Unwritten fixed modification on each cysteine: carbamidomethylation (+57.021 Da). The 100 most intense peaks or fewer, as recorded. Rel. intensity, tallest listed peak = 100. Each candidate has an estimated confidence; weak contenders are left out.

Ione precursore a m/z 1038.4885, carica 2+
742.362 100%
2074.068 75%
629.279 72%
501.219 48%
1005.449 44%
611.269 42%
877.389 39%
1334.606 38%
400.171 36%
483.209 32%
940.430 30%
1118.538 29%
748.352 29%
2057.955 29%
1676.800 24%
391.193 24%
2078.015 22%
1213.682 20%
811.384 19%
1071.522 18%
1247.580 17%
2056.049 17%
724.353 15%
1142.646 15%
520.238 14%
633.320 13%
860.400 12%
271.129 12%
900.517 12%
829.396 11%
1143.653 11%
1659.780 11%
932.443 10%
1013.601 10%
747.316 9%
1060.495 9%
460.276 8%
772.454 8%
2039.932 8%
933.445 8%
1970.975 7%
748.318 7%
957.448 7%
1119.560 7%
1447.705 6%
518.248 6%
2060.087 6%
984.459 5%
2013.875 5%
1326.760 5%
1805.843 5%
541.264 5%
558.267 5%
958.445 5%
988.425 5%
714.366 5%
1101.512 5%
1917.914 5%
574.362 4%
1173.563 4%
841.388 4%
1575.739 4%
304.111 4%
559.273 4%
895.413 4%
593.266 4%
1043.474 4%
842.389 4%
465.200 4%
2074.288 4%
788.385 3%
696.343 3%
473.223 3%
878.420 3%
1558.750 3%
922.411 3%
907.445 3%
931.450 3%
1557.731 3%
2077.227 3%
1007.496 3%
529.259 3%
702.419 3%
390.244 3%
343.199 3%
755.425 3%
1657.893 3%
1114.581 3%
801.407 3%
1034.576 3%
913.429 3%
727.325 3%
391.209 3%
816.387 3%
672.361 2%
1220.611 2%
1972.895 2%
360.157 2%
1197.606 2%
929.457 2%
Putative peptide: [+27.9949]-ELETQISELQEDLESER, probable
Mods: formylation on the N-terminus
Precursor mass error: +4.0 ppm
Bonds covered: 13 of 16
Protein match: Myosin-9 (Myh9, Q8VDD5)
Taxon: Mus musculus
Precursor neutral mass: 2074.962 Da
Residues the ladder does not order: E1-L2, S15-R17
Peak labels:
- y3, 391.193
- y4, 520.238
- y5, 633.320
- y6, 748.352
- y7, 877.389
- y8, 1005.449
- y9, 1118.538
- y10, 1247.580
- y11, 1334.606
- y12, 1447.705
- y12^2, 724.353
- y13, 1575.739
- y13^2, 788.385
- y14, 1676.800
- y15, 1805.843
- b2, 271.129
- b3, 400.171
- b4, 501.219
- b5, 629.279
- b6, 742.362
- b7, 829.396
- b9, 1071.522
- y8-NH3, 988.425
- y9-NH3, 1101.512
- y13-H2O, 1557.731
- y14-NH3, 1659.780
- b4-H2O, 483.209
- b5-H2O, 611.269
- b7-H2O, 811.384
- b8-H2O, 940.430
- a4, 473.223
- a6, 714.366
- int TQI, 343.199

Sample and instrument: The sample was sourced from Mus musculus. Recorded for this sample: material: bone marrow myeloma cells; treatment: immunoprecipitation with anti-YBX1 antibody; extract: YBX1 immunoprecipitate, in-gel trypsin digest. The enzyme used for digestion was trypsin. Instrument and fragmentation method: Q Exactive HF, CID.